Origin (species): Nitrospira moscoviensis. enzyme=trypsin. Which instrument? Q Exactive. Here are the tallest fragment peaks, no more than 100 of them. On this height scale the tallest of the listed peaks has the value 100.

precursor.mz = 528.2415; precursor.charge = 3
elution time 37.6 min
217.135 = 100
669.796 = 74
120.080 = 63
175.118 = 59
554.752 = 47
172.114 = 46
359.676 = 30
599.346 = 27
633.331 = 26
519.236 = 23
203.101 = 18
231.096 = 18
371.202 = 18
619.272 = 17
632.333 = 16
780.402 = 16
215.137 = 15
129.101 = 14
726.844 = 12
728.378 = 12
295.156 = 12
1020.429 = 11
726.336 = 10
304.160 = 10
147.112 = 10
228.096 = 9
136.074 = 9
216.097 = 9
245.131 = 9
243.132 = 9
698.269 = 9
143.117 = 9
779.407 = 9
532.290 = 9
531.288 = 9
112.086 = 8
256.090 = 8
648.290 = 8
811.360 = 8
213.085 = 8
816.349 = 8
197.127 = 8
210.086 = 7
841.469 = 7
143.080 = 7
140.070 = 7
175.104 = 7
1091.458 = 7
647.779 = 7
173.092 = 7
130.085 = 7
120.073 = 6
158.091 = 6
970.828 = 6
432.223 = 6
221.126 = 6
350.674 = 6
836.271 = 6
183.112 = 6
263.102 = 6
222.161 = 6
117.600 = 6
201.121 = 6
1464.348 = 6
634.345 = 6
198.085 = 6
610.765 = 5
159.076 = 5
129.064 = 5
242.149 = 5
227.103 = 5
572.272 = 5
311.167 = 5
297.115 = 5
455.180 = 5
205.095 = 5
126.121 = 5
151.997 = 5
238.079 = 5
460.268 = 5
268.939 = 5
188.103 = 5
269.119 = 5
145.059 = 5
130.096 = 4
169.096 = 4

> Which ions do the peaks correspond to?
[(217.135, "a2"), (669.796, "y11²⁺"), (120.080, "F immonium"), (175.118, "y1"), (554.752, "y9²⁺"), (359.676, "y5²⁺"), (519.236, "y8²⁺"), (203.101, "int. TE-CO"), (231.096, "int. TE"), (619.272, "y10²⁺"), (215.137, "int. IT"), (726.844, "y12²⁺ M+1"), (295.156, "y4²⁺"), (1020.429, "y8-NH3"), (726.336, "y12²⁺"), (304.160, "y2"), (245.131, "b2"), (112.086, "R-NH3 immonium"), (213.085, "int. TE-H2O"), (816.349, "y6-NH3"), (197.127, "int. IT-H2O"), (1091.458, "y9-NH3"), (158.091, "y1-NH3"), (350.674, "y5-H2O²⁺"), (263.102, "int. FD"), (610.765, "y10-NH3²⁺"), (129.064, "int. AG"), (572.272, "y4-NH3"), (205.095, "int. GF")]

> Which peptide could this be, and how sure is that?
MITEAGFDEERER
Est. probability: 0.99
Other possibilities: none close

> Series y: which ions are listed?
y1, y2, y4, y5, y8, y9, y10, y11 and y12.

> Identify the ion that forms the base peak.
The signal at m/z 217.135 corresponds to a2, namely the first 2 residues (MI), charge 1+, minus CO.